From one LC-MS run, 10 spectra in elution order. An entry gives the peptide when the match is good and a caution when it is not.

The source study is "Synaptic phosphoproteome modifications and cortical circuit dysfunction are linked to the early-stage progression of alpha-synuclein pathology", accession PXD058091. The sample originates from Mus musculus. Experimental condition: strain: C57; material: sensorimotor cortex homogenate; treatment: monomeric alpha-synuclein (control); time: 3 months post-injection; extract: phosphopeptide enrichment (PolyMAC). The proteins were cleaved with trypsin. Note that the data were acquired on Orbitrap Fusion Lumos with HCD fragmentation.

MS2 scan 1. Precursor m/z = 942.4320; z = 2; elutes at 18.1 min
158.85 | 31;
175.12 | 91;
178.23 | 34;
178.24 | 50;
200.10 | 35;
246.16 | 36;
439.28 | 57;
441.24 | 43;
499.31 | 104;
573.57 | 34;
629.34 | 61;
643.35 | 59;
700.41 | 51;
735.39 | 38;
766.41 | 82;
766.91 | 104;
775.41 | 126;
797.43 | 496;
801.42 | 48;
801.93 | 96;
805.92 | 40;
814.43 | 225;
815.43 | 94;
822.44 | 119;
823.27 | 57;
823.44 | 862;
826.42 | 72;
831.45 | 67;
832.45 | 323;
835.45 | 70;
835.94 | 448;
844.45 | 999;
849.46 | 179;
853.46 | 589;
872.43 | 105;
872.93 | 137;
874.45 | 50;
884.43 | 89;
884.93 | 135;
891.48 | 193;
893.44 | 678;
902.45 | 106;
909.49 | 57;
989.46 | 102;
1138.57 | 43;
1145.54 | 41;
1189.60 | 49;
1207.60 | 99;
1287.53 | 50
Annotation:
175.12 y1
246.16 y2
499.31 y4
989.46 y8
200.10 b2
629.34 b6
891.48 y8-98
797.43 b8-98
893.44 p-98^2+
Best hit: AQTTARVS(+79.97)PPES(+79.97)PRAR, strong, 90%
Mods: phosphorylation on S8 and phosphorylation on S12 | Mass error: +2.3 ppm | Explained intensity: 23%

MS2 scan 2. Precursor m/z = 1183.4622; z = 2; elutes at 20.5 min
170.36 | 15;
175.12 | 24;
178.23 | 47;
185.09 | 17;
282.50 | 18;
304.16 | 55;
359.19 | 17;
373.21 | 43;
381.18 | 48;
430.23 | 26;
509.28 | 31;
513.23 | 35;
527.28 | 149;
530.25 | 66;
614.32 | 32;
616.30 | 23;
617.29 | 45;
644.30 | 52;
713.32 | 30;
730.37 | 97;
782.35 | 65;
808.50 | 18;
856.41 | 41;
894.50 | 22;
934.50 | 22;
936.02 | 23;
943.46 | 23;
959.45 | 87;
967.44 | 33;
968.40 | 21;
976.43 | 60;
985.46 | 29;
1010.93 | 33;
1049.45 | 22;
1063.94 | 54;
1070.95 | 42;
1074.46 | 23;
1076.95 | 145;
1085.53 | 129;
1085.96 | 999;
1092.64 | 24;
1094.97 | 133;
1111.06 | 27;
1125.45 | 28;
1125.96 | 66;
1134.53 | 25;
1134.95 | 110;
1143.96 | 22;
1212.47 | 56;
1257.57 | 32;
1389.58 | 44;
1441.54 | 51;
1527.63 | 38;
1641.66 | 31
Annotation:
373.21 y3
430.23 y4
527.28 y5
614.32 y6
856.41 y9
985.46 y10
1257.57 y13
976.43 y19^2+
509.28 y5-18
967.44 y10-18
1010.93 y20-98^2+
Best hit: C(+57.02)SS(+79.97)PVDMDHSNAEGGQSPGPEK, strong, 85% / something else, very weak, 15%
Mods: carbamidomethylation on C1 and phosphorylation on S3 | Mass error: +4.7 ppm | Explained intensity: 15%

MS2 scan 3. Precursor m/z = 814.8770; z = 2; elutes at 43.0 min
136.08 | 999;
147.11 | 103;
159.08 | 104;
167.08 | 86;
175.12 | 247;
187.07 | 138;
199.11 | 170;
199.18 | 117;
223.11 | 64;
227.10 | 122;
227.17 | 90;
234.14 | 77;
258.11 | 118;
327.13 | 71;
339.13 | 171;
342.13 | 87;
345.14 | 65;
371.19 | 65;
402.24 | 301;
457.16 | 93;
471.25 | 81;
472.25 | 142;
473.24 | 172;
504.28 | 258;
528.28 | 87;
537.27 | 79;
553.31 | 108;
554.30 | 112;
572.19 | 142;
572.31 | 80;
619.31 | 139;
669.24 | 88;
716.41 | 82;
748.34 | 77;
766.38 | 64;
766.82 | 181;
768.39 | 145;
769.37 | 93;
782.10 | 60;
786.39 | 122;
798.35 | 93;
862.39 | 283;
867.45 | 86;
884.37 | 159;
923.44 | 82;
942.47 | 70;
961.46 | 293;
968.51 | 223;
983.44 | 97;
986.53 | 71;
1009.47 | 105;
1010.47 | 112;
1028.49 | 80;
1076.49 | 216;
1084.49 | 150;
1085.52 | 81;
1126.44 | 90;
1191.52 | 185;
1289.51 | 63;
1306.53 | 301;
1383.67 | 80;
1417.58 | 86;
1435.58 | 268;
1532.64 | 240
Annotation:
147.11 y1
234.14 y2
402.24 y4
884.37 y8
983.44 y9
1084.49 y10
187.07 b2
258.11 b3
345.14 b4
471.25 y5-98
572.31 y6-98
786.39 y8-98
986.53 y10-98
327.13 b4-18
159.08 a2
Best hit: ADASSLTVDVTS(+79.97)PASK, strong, 95%
Mods: phosphorylation on S12 | Mass error: +3.2 ppm | Explained intensity: 19%

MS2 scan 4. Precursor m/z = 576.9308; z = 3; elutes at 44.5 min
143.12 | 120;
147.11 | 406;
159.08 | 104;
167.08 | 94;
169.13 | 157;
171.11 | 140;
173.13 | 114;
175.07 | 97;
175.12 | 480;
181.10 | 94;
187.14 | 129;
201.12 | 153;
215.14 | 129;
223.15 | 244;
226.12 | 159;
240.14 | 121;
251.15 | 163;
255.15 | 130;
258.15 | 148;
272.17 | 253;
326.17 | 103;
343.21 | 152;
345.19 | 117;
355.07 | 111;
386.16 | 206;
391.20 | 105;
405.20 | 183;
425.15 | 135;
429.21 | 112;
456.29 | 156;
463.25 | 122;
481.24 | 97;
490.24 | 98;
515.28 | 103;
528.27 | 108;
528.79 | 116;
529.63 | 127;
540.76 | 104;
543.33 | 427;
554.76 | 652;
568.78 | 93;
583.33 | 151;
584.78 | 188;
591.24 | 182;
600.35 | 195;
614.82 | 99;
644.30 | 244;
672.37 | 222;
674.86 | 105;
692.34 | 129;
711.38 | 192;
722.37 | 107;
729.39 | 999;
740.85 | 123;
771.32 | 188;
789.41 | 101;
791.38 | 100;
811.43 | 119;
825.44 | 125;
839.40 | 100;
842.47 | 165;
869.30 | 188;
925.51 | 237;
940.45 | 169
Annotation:
175.12 y1
272.17 y2
343.21 y3
456.29 y4
543.33 y5
672.37 y6
729.39 y7
842.47 y8
425.15 b3
255.15 y2-17
711.38 y7-18
825.44 y8-17
925.51 y9-18
463.25 y9-18^2+
644.30 y12-17^2+
869.30 b7-18
Best hit: TRS(+79.97)PS(+79.97)PTLGESLAPR, moderate, 65% / TRSPS(+79.97)PT(+79.97)LGESLAPR, very weak, 10% / T(+79.97)RSPS(+79.97)PTLGESLAPR, very weak, 10% / T(+79.97)RS(+79.97)PSPTLGESLAPR, very weak, 5%
The site of the modification is ambiguous.

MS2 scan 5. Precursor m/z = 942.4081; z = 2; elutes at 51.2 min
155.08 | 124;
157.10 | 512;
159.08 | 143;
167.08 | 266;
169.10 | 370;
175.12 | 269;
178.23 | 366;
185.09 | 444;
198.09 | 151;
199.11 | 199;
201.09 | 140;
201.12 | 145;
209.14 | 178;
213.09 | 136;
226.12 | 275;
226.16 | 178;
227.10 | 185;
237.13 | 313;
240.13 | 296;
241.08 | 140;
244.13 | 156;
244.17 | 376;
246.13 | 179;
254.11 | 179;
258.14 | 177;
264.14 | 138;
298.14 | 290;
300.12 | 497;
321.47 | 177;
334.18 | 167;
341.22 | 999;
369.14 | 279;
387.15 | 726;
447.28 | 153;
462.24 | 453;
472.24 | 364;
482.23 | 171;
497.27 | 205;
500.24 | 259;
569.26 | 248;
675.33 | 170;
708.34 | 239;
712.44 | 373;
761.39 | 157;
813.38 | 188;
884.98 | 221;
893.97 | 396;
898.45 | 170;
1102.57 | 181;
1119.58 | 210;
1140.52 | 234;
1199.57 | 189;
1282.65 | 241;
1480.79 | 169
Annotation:
244.17 y2
341.22 y3
708.34 y6
185.09 b2
387.15 b4
500.24 b5
226.16 y2-18
497.27 y5-98
1199.57 y11-98
167.08 b2-18
254.11 b3-18
369.14 b4-18
482.23 b5-18
569.26 b6-18
157.10 a2
244.13 a3
472.24 a5
300.12 internal PSD
Best hit: SPSDLSPES(+79.97)PVLSS(+79.97)PPK, moderate, 65% / SPSDLS(+79.97)PESPVLSS(+79.97)PPK, very weak, 20% / SPSDLSPES(+79.97)PVLS(+79.97)SPPK, very weak, 5%
The site of the modification is ambiguous.

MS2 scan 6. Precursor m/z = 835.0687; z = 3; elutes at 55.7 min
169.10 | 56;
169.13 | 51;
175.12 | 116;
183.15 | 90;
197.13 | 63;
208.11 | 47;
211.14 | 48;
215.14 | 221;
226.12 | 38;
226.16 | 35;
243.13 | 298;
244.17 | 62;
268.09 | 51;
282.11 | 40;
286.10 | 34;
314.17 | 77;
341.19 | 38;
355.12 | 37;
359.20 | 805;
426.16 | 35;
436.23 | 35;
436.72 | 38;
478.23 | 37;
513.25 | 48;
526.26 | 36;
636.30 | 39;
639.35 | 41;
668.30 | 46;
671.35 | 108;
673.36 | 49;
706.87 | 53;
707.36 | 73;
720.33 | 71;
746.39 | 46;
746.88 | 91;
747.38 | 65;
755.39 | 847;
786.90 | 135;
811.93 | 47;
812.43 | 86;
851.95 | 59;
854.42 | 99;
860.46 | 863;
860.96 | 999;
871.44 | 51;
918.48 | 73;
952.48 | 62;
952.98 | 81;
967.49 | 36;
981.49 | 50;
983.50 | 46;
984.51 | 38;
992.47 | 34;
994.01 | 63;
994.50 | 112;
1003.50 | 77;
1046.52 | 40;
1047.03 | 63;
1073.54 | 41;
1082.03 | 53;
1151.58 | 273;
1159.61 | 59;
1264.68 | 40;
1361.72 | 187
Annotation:
175.12 y1
359.20 y3
871.44 y8
436.23 y8^2+
671.35 y14^2+
706.87 y15^2+
755.39 y16^2+
811.93 y17^2+
860.46 y18^2+
243.13 b2
314.17 b3
341.19 y3-18
854.42 y8-17
967.49 y9-17
746.39 y16-18^2+
746.88 y16-17^2+
851.95 y18-17^2+
952.48 y20-98^2+
992.47 y20-18^2+
1046.52 y22-98^2+
215.14 a2
169.10 internal PA
183.15 internal PL-28
211.14 internal PL
226.12 internal PAG
513.25 internal PGSRD
436.72 y8^2+ isotope
707.36 y15^2+ isotope
812.43 y17^2+ isotope
860.96 y18^2+ isotope
952.98 y20-98^2+ isotope
1047.03 y22-98^2+ isotope
Best hit: LEASTS(+79.97)DPLPAGGGSVLPGSRDPSR, moderate, 70% / LEAS(+79.97)TSDPLPAGGGSVLPGSRDPSR, very weak, 20% / LEAST(+79.97)SDPLPAGGGSVLPGSRDPSR, very weak, 10%
The site of the modification is ambiguous.

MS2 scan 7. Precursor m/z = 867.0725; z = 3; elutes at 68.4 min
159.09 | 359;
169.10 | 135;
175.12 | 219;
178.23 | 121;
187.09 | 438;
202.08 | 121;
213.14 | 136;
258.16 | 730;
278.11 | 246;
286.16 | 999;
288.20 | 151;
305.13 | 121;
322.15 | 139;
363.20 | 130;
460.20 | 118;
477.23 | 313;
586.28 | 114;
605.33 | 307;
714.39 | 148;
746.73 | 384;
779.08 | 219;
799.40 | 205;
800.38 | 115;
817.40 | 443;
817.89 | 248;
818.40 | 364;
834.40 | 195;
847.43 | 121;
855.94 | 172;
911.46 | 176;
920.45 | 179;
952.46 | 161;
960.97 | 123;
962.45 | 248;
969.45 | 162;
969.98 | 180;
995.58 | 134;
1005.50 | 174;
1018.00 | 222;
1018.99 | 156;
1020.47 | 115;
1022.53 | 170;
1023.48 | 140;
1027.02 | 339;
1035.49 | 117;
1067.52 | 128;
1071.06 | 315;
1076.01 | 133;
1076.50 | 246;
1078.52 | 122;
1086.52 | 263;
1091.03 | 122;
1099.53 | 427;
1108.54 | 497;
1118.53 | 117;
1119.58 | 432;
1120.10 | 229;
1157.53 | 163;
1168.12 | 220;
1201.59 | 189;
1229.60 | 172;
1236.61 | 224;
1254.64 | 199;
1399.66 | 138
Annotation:
477.23 y4
605.33 y5
817.40 y7
969.45 y16^2+
1018.99 y17^2+
1076.01 y18^2+
1157.53 y19^2+
286.16 b2
460.20 y4-17
799.40 y7-18
800.38 y7-17
1254.64 y12-98
855.94 y15-98^2+
920.45 y16-98^2+
969.98 y17-98^2+
1027.02 y18-98^2+
1108.54 y19-98^2+
1201.59 y20-98^2+
1229.60 b9-18
258.16 a2
834.40 p-98^3+
169.10 internal PA
202.08 internal NS
278.11 internal YN
586.28 internal ENWR
159.09 imm. W
1076.50 y18^2+ isotope
Best hit: VWYNVENWRPAVTS(+79.97)PDKNSEK, strong, 95%
Mods: phosphorylation on S14 | Mass error: +2.0 ppm | Explained intensity: 49%

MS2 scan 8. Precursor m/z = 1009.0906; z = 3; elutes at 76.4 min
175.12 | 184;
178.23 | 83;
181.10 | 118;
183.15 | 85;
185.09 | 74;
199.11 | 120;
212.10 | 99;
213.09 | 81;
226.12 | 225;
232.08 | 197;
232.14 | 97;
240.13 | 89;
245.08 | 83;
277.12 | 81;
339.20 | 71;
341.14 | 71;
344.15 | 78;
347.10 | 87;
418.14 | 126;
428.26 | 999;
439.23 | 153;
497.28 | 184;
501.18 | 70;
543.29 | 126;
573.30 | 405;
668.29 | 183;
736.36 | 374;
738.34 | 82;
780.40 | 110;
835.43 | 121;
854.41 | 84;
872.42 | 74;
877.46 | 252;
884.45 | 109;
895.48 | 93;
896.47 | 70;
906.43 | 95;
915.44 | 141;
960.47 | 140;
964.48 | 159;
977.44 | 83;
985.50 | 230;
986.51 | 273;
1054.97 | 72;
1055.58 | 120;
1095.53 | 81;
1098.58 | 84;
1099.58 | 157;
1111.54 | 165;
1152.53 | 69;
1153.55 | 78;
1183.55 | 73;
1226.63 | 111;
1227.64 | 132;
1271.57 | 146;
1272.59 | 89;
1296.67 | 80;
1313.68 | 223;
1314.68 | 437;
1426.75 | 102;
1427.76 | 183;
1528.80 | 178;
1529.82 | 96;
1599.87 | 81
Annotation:
175.12 y1
573.30 y5
736.36 y6
835.43 y7
964.48 y8
1111.54 y9
1271.57 y10
977.44 y16-98^2+
Best hit: TAC(+57.02)PTITNDPDC(+57.02)QS(+79.97)LC(+57.02)FEVYPETAR, weak, 40% / T(+79.97)AC(+57.02)PTITNDPDC(+57.02)QSLC(+57.02)FEVYPETAR, very weak, 30% / TAC(+57.02)PT(+79.97)ITNDPDC(+57.02)QSLC(+57.02)FEVYPETAR, very weak, 10% / TAC(+57.02)PTIT(+79.97)NDPDC(+57.02)QSLC(+57.02)FEVYPETAR, very weak, 5%
The site of the modification is ambiguous.
Further peaks fit a co-eluting peptide: AC(+57.02)ADATLSQITNNIDPVGR/2 at m/z 1008.50, with b2 232.08, y2 232.14, b4 418.14, y4 428.26, y5 543.29, y9 985.50, y12 1313.68

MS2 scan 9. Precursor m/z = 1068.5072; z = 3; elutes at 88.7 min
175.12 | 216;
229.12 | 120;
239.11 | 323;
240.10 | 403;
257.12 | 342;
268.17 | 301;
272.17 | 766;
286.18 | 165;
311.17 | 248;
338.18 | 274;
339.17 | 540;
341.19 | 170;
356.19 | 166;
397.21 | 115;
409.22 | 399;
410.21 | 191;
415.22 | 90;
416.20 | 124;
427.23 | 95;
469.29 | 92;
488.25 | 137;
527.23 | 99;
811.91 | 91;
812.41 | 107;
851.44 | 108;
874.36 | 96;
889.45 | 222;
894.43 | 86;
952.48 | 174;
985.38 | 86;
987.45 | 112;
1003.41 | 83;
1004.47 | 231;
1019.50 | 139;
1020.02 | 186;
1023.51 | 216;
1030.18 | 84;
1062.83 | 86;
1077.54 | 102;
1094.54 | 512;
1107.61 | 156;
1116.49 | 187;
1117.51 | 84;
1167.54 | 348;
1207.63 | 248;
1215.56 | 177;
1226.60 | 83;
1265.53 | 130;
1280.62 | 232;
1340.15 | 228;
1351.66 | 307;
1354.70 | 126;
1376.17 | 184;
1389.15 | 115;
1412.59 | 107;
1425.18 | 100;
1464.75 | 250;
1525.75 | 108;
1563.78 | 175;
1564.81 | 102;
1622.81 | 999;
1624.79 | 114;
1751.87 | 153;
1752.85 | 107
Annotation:
175.12 y1
272.17 y2
1265.53 y9
1389.15 y23^2+
257.12 b2
356.19 b3
427.23 b4
341.19 y3-98
469.29 y4-98
889.45 y7-98
1004.47 y8-98
1167.54 y9-98
1280.62 y10-98
1351.66 y11-98
1464.75 y12-98
1340.15 y23-98^2+
239.11 b2-18
240.10 b2-17
338.18 b3-18
339.17 b3-17
409.22 b4-18
410.21 b4-17
1412.59 b13-17
1062.83 p-17^3+
268.17 internal VAP
Best hit: QQVAPMDDETGKELVLALYDYQEKS(+79.97)PR, very strong, 99%
Mods: phosphorylation on S25 | Mass error: +3.2 ppm | Explained intensity: 51%

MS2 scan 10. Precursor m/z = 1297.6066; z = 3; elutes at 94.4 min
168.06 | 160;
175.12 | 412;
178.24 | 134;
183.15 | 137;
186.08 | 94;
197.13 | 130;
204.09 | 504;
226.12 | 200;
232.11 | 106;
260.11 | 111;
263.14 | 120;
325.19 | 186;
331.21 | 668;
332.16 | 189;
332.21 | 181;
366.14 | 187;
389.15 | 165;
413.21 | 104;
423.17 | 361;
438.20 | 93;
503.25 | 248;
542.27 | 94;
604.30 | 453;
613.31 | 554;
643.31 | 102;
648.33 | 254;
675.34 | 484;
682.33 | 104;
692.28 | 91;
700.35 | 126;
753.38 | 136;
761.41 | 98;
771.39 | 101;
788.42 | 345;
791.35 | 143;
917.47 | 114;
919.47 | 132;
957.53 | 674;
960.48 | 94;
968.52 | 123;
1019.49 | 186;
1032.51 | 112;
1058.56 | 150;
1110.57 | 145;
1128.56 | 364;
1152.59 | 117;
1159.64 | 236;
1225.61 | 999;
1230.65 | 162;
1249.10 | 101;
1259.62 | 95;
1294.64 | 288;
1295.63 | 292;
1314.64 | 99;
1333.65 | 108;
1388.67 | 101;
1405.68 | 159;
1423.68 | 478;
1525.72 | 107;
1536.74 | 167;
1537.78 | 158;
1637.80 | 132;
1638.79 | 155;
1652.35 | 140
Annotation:
175.12 y1
331.21 y3
503.25 y5
604.30 y6
675.34 y7
788.42 y8
917.47 y9
1128.56 y11
1225.61 y12
613.31 y12^2+
263.14 b2
423.17 b3
1019.49 b9
1294.64 y13-98
1423.68 y14-98
1637.80 y16-98
232.11 internal C(+57.02)V-28
260.11 internal C(+57.02)V
325.19 internal PIN
389.15 internal C(+57.02)VE
438.20 internal PPNE
1638.79 y16-98 isotope
Best hit: VYC(+57.02)VEGTPINFSTATSLSDLTIES(+79.97)PPNELATGDGVR, strong, 90%
Mods: carbamidomethylation on C3 and phosphorylation on S24 | Mass error: +0.3 ppm | Explained intensity: 51%